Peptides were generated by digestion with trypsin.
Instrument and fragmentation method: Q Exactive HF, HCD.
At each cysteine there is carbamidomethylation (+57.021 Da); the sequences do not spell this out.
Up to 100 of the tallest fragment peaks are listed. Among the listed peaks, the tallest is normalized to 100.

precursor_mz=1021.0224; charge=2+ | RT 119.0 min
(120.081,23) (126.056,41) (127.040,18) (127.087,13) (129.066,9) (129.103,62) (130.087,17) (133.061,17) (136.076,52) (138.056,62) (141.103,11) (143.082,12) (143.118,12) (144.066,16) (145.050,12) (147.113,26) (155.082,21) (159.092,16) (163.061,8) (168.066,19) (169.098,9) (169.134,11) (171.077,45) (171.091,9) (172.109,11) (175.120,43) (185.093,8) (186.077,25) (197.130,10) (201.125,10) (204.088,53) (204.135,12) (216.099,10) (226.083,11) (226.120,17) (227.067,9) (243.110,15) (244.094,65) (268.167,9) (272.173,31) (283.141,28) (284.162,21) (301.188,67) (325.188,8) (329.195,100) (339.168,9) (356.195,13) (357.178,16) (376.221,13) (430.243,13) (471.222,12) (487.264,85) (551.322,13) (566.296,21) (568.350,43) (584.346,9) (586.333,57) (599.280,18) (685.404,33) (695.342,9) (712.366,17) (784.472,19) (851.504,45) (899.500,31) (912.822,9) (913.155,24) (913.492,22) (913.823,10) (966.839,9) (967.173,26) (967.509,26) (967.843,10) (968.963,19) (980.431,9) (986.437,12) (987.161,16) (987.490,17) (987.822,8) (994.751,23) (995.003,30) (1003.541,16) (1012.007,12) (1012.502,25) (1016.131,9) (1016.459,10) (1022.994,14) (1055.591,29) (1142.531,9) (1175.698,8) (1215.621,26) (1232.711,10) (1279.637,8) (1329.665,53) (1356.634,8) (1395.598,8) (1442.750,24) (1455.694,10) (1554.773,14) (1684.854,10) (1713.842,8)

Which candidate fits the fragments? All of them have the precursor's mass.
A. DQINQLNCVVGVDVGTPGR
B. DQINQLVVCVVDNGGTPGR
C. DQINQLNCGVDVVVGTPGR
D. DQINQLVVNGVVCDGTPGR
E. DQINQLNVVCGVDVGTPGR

(C)
The counts of b and y ions that match are 18 for A, 13 for B, 23 for C, 13 for D and 16 for E.

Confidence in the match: very high, 99%
Identified fragments:
y(1)	175.120
a(2)	216.099
b(2)-H2O	226.083
b(2)-NH3	227.067
b(2)	244.094
y(3)	329.195
b(3)-H2O	339.168
internal QIN	356.195
b(3)	357.178
y(4)	430.243
b(4)	471.222
y(5)	487.264
y(6)	586.333
b(5)	599.280
y(7)	685.404
b(6)-NH3	695.342
b(6)	712.366
y(8)	784.472
y(9)	899.500
b(8)	986.437
parent-H2O²⁺	1012.007
parent-NH3²⁺	1012.502
y(11)	1055.591
b(10)	1142.531
y(12)	1215.621
y(13)	1329.665
b(12)	1356.634
y(14)	1442.750
b(13)	1455.694
b(14)	1554.773
y(16)	1684.854